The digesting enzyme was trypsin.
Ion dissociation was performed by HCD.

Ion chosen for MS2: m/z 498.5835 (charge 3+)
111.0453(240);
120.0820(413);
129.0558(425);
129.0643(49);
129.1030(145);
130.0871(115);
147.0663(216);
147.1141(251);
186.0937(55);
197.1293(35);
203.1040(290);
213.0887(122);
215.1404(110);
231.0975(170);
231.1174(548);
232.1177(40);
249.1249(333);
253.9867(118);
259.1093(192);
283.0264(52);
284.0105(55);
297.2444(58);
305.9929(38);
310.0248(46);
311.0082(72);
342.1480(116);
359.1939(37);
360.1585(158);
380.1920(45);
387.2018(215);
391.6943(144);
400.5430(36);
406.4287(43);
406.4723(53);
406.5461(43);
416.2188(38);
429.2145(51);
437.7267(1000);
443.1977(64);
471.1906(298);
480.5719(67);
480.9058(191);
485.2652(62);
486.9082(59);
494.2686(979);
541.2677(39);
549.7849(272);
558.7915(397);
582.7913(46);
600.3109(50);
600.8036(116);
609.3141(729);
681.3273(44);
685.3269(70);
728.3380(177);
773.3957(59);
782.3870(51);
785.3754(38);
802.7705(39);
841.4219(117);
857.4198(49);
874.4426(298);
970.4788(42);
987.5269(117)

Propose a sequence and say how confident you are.
  EFTEITSRNGPDK (99%)

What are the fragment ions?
{"147.1141": "y1 +K", "359.1939": "y3 +PD", "416.2188": "y4 +G", "773.3957": "y7 +SRN", "387.2018": "y7^2", "874.4426": "y8 +T", "437.7267": "y8^2", "987.5269": "y9 +I", "494.2686": "y9^2", "558.7915": "y10^2 +E", "609.3141": "y11^2 +T", "406.5461": "y11^3", "129.1030": "y1-H2O", "130.0871": "y1-NH3", "857.4198": "y8-NH3", "429.2145": "y8-NH3^2", "485.2652": "y9-H2O^2", "549.7849": "y10-H2O^2", "600.3109": "y11-H2O^2", "600.8036": "y11-NH3^2", "259.1093": "b2-H2O", "360.1585": "b3-H2O", "249.1249": "a2", "197.1293": "int. IT-H2O", "203.1040": "int. TE-CO", "213.0887": "int. PD", "215.1404": "int. IT", "231.0975": "int. TE", "120.0820": "imm. F"}